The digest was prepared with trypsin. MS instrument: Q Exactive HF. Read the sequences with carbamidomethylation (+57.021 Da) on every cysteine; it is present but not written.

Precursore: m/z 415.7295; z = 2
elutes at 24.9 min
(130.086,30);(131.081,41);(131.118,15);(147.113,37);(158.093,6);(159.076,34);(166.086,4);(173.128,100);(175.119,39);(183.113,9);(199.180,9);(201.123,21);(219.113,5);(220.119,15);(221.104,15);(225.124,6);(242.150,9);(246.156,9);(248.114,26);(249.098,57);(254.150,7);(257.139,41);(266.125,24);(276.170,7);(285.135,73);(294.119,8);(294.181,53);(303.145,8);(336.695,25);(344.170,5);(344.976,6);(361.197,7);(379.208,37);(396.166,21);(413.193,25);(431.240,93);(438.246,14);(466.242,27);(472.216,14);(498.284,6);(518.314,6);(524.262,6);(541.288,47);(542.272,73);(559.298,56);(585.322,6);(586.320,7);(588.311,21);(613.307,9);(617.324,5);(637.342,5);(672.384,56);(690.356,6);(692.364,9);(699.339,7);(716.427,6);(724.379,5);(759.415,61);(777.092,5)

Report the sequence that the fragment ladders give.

Precursor neutral mass is 829.444 Da (m/z 415.7295, charge state 2+).

y ions, from the C-terminus, starting at water plus a proton (19.018):
y1 147.113: +128.095 = K
y2 294.181: +147.068 = F
y3 431.240: +137.059 = H
y4 559.298: +128.058 = Q
y5 672.384: +113.086 = L/I
y6 759.415: +87.031 = S
Delta mass, final y ion to intact peptide (MH+): 71.04 = A

The peptide assignment is ASLQHFK, for which the calculated mass is 829.445 Da. Note that the steps do not separate L from I.

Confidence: high
What each peak is: y1-NH3 (130.086) | a2 (131.081) | y1 (147.113) | b2 (159.076) | int(SL-CO) (173.128) | int(SL-H2O) (183.113) | int(SL) (201.123) | int(LQ) (242.150) | b3-H2O (254.150) | int(HF-CO) (257.139) | int(QH) (266.125) | y2-H2O (276.170) | int(HF) (285.135) | y2 (294.181) | y5++ (336.695) | int(LQH) (379.208) | int(QHF) (413.193) | y3 (431.240) | int(SLQH) (466.242) | y4-H2O (541.288) | y4-NH3 (542.272) | y4 (559.298) | y5 (672.384) | y6 (759.415)